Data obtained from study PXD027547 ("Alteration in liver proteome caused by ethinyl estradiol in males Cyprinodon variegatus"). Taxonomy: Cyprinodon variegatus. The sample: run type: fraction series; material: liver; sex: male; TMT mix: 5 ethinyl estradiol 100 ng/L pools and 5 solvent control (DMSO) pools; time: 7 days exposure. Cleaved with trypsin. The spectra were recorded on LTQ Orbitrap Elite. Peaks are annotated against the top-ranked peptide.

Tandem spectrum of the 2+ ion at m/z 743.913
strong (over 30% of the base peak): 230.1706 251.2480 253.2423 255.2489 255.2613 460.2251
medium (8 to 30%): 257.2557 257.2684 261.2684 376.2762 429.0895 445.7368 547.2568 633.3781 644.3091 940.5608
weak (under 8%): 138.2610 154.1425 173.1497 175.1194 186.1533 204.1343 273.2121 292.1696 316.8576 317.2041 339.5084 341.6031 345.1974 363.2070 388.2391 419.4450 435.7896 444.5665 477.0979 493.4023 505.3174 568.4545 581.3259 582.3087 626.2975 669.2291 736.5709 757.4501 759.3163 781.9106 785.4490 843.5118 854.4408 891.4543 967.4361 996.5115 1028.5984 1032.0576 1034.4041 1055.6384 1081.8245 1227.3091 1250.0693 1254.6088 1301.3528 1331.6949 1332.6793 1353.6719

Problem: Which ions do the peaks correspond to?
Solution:
intact tag: 230.1706
a1: 317.2041
b1: 345.1974
y1: 376.2762
b2: 460.2251
y2: 505.3174
b3: 547.2568
b4-H2O: 626.2975
y3: 633.3781
b4: 644.3091
y5: 843.5118
b6: 854.4408
y6: 940.5608

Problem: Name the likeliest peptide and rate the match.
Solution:
  (+229.16)-DDSPPIQEK(+229.16) (99%)

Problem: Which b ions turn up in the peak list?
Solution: b1, b2, b3, b4 and b6.

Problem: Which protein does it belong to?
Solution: Nodal modulator (A0A3Q2EG50), residues 732 to 740 (shared; other genes: 1).

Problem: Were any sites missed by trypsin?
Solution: The peptide contains none.